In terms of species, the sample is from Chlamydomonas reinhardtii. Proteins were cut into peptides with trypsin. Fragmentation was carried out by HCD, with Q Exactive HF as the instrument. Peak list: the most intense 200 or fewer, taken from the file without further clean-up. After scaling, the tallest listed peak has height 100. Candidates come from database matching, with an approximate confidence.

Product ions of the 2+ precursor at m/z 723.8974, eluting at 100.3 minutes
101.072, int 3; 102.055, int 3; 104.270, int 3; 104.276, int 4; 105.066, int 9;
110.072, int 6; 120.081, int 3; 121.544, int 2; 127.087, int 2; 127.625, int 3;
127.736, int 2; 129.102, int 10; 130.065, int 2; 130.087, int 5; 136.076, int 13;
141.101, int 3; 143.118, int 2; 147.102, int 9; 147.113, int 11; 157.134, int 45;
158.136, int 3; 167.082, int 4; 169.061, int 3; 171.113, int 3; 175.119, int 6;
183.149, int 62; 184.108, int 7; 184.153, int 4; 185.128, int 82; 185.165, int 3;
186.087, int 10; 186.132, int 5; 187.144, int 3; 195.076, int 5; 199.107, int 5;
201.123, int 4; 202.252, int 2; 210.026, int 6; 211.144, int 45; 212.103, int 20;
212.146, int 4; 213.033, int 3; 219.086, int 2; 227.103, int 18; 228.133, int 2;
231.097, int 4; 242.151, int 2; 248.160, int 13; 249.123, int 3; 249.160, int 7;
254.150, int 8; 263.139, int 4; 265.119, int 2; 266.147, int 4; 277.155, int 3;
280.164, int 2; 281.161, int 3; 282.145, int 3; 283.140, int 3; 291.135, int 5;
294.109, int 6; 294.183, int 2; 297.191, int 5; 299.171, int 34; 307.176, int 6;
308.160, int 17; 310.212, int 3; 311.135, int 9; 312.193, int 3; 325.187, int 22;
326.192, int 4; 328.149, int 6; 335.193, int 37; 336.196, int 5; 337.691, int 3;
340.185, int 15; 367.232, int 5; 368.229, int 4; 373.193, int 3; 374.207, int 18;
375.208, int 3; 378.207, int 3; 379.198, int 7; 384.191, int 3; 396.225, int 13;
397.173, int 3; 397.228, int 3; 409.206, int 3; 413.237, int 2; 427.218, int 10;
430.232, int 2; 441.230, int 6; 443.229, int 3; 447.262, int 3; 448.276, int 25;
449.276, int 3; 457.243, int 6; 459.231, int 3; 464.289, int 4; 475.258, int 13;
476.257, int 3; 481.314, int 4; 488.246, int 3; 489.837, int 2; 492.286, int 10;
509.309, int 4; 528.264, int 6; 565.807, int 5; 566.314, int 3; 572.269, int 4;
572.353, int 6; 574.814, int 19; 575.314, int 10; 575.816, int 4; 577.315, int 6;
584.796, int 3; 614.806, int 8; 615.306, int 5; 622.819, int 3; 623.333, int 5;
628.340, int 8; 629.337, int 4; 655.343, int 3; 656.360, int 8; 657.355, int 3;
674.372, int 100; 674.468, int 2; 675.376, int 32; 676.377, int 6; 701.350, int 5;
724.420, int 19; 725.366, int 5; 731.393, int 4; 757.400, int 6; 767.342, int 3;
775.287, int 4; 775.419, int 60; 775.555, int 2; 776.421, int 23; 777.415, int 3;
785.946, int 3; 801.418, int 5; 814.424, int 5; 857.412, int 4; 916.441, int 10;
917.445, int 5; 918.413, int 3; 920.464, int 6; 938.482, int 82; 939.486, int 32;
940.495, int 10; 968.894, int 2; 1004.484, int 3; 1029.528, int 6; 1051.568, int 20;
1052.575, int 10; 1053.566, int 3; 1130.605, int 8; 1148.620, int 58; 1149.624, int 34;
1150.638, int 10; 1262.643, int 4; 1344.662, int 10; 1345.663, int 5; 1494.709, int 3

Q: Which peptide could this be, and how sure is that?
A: LANPLYTPEISTK (0.99)

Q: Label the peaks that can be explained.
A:
mz,ion
102.06,imm. E
129.10,y1-H2O+
130.09,y1-NH3+
136.08,imm. Y
147.11,y1+
157.13,a2+
158.14,a2+ 13C
171.11,TP-CO internal
183.15,PL-CO internal
184.11,NP-CO internal
184.15,PL-CO internal 13C
185.13,b2+
186.09,AN internal
186.13,b2+ 13C
199.11,TP internal
201.12,IS internal
211.14,PL internal
212.10,NP internal
212.15,PL internal 13C
227.10,PE internal
248.16,y2+
249.16,LY-CO internal
265.12,YT internal
277.16,LY internal
281.16,b3-H2O+
282.15,b3-NH3+
283.14,ANP internal
299.17,b3+
325.19,NPL internal
326.19,NPL internal 13C
328.15,TPE internal
335.19,y3+
336.20,y3+ 13C
337.69,y6++
340.19,PEI internal
368.23,a4+
374.21,PLY internal
375.21,PLY internal 13C
379.20,b4-NH3+
396.23,b4+
397.23,b4+ 13C
427.22,PEIS internal
448.28,y4+
449.28,y4+ 13C
475.26,PLYT internal
481.31,a5+
492.29,b5-NH3+
509.31,b5+
528.26,PEIST internal
565.81,y10-H2O++
566.31,y10-H2O++ 13C
574.81,y10++
575.31,y10++ 13C
575.82,y10++ 13C2
577.32,y5+
655.34,b6-NH3+
656.36,y6-H2O+
674.37,y6+
675.38,y6+ 13C
676.38,y6+ 13C2
701.35,PLYTPE internal
775.42,y7+
776.42,y7+ 13C
920.46,y8-H2O+
938.48,y8+
939.49,y8+ 13C
940.50,y8+ 13C2
1051.57,y9+
1052.58,y9+ 13C
1130.61,y10-H2O+
1148.62,y10+
1149.62,y10+ 13C
1150.64,y10+ 13C2

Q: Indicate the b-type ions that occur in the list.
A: b2, b3, b4 and b5.

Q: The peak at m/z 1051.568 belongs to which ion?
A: m/z 1051.568 represents y9+, namely the last 9 residues (LYTPEISTK), charge 1+.

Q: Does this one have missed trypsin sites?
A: None.